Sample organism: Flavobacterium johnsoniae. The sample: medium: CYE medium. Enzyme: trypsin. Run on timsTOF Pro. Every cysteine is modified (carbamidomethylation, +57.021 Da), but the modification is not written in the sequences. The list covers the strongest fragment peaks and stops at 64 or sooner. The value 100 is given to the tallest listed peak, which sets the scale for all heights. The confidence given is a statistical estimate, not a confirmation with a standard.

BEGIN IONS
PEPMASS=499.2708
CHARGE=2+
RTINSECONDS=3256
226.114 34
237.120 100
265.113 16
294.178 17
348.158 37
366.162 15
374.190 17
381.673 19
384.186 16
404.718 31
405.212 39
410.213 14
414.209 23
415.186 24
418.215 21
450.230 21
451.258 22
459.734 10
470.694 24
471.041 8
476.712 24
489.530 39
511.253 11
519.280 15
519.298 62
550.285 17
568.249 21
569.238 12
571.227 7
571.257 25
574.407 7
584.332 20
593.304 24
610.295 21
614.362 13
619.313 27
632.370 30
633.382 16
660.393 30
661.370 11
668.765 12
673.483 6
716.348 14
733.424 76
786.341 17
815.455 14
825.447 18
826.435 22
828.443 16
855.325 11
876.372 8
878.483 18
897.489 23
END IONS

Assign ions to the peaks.
| m/z | ion |
|---|---|
| 237.120 | a2 |
| 265.113 | b2 |
| 294.178 | y2 |
| 366.162 | b3 |
| 405.212 | y3-NH3 |
| 632.370 | y5 |
| 733.424 | y6 |

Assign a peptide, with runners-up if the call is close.
TYTLPQFK
Confidence in the match: 99%
Runners-up: none

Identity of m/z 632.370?
m/z 632.370 is assigned as y5, that is, the last 5 residues (LPQFK), charge 1+.

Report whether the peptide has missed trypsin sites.
Missed sites: 0.